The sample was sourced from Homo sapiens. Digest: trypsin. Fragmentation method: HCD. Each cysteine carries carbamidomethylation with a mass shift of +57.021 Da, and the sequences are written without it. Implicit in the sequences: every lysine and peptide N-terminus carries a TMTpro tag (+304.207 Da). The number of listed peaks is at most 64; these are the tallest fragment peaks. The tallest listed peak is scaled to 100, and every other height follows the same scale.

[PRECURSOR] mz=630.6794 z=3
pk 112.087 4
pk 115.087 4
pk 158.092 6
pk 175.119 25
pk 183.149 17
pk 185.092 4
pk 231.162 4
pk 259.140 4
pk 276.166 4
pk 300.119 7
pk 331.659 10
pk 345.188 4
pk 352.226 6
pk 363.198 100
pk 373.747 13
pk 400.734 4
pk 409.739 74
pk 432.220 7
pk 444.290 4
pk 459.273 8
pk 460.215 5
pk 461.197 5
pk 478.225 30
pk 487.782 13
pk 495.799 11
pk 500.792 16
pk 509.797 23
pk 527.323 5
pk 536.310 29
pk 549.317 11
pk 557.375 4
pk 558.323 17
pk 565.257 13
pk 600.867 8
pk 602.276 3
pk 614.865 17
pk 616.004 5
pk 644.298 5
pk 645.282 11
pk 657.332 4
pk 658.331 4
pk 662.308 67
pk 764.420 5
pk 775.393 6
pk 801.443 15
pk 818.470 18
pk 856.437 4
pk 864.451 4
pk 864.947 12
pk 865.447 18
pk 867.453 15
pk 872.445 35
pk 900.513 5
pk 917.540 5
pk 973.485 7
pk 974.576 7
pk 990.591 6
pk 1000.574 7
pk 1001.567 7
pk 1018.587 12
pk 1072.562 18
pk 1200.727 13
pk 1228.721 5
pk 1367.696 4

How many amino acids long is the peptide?
14 residues in total.

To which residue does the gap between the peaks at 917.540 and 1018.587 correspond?
The gap comes to 101.047. The residue that fits is threonine (T), residue mass 101.048.

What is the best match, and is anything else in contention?
RIEDVTPIPSDSTR (prob. 99%)

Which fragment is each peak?
112.087 imm R-NH3, 158.092 y1-NH3, 175.119 y1, 185.092 int(PS), 231.162 b1^2, 259.140 y2-NH3, 276.166 y2, 300.119 int(PSD), 331.659 y6^2, 345.188 y3-H2O, 352.226 b3^2, 363.198 y3, 400.734 b4-H2O^2, 409.739 b4^2, 459.273 b5^2, 460.215 y4-H2O, 461.197 y4-NH3, 478.225 y4, 500.792 b6-H2O^2, 509.797 b6^2, 549.317 b7-H2O^2, 557.375 b2-NH3, 558.323 b7^2, 565.257 y5, 614.865 b8^2, 644.298 y6-H2O, 645.282 y6-NH3, 662.308 y6, 764.420 b11^2, 775.393 y7, 801.443 b4-NH3, 818.470 b4, 872.445 y8, 900.513 b5-NH3, 917.540 b5, 973.485 y9, 990.591 a6, 1000.574 b6-H2O, 1001.567 b6-NH3, 1018.587 b6, 1072.562 y10, 1200.727 a8, 1228.721 b8

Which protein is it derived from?
Small ribosomal subunit protein uS11 (RPS14, P62263), residues 128 to 141.

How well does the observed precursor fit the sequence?
The calculated value is m/z 630.6799, and the resulting error is -0.8 ppm.

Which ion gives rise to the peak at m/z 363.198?
For m/z 363.198, the assignment is y3: the last 3 residues (STR), charge 1+.